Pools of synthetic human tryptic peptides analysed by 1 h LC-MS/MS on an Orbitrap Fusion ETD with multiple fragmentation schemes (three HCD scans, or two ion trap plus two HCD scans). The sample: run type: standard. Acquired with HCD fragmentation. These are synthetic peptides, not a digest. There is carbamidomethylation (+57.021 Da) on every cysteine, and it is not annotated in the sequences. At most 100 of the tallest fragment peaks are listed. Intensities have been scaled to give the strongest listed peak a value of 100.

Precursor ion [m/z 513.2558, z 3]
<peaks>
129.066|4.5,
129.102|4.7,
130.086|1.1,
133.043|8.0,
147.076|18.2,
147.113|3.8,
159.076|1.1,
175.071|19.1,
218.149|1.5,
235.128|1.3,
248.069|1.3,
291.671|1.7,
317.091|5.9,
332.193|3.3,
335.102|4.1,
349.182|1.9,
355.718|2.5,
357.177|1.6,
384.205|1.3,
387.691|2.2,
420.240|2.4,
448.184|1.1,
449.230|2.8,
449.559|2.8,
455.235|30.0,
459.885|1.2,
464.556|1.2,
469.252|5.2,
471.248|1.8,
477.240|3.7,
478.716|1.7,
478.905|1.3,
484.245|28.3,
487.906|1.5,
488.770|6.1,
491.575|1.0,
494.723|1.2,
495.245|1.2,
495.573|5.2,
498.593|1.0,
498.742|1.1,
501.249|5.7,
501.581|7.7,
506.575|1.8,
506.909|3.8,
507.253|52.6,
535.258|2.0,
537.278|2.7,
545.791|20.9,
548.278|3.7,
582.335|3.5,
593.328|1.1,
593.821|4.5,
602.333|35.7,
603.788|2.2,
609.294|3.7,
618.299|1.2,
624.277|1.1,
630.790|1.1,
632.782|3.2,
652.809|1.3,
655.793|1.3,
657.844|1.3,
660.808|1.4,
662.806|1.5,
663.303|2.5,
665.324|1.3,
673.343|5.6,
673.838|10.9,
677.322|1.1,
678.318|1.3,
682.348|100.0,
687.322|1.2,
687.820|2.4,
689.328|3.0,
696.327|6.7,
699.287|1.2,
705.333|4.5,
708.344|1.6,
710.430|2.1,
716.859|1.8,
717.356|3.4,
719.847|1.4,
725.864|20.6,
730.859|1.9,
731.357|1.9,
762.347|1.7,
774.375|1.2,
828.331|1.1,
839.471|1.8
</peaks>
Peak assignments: y1-H2O 129.102, y1-NH3 130.086, imm(C(cam)) 133.043, a2 147.076, y1 147.113, b2 175.071, y2 218.149, y4^2 235.128, internal SC 248.069, y5^2 291.671, b3-H2O 317.091, y3 332.193, b3 335.102, y6^2 355.718, y7^2 420.240, b4 448.184, y11^3 455.235, y4 469.252, b8^2 478.716, y12^3 484.245, y8^2 488.770, parent-H2O^3 507.253, b9^2 535.258, y9-NH3^2 537.278, y9^2 545.791, y5 582.335, y10-H2O^2 593.328, y10-NH3^2 593.821, y10^2 602.333, b10^2 603.788, b11^2 660.808, y11-H2O^2 673.343, y11-NH3^2 673.838, y11^2 682.348, b12-H2O^2 687.322, b12-NH3^2 687.820, b12^2 696.327, b6 699.287, y6 710.430, y12-H2O^2 716.859, y12-NH3^2 717.356, y12^2 725.864, b7 828.331, y7 839.471
Candidates:
#1 SSCINHEKIHNAK [0.99]
Calculated mass: 1536.7467 Da; Observed mass: 1536.746 Da